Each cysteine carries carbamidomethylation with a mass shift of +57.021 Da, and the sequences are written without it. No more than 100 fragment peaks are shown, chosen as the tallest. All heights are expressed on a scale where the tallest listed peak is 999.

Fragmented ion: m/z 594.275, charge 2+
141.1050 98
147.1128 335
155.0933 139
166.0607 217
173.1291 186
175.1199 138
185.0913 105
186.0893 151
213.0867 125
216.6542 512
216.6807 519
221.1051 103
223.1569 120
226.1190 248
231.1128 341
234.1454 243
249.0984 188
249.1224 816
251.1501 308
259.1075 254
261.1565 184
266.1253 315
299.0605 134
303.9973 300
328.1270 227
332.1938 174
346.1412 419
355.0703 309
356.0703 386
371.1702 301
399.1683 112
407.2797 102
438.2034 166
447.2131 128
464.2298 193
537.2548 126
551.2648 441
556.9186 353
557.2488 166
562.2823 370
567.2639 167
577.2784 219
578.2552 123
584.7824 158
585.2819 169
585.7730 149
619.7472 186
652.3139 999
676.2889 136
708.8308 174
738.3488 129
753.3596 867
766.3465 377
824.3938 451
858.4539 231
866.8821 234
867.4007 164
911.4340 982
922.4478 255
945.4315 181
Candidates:
  EFSATTSTESK (confident, 99%)
Mods: none
Formula: C49H78N12O22
Theoretical neutral mass: 1186.5354 Da
Matched intensity: 38%
Bond coverage: 8 of 10
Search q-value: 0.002
Protein match: Zinc finger protein 280C (ZNF280C, F1N3D2)
Taxon: Bos taurus
Order not shown by the fragments: E1-F2, T8-E9
Matched peaks: 147.1128 -> y1+, 234.1454 -> y2+, 249.1224 -> a2+, 259.1075 -> b2-H2O+, 346.1412 -> b3-H2O+, 447.2131 -> y4-NH3+, 464.2298 -> y4+, 551.2648 -> y5+, 585.7730 -> precursor-NH3++, 652.3139 -> y6+, 753.3596 -> y7+, 824.3938 -> y8+, 911.4340 -> y9+

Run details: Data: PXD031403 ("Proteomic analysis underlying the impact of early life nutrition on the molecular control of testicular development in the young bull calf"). The sample comes from Bos taurus. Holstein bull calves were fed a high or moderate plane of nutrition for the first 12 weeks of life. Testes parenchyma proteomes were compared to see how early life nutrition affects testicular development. The sample: material: testes parenchyma. The proteins were cleaved with trypsin. MS2 spectra: HCD, acquired on Q Exactive.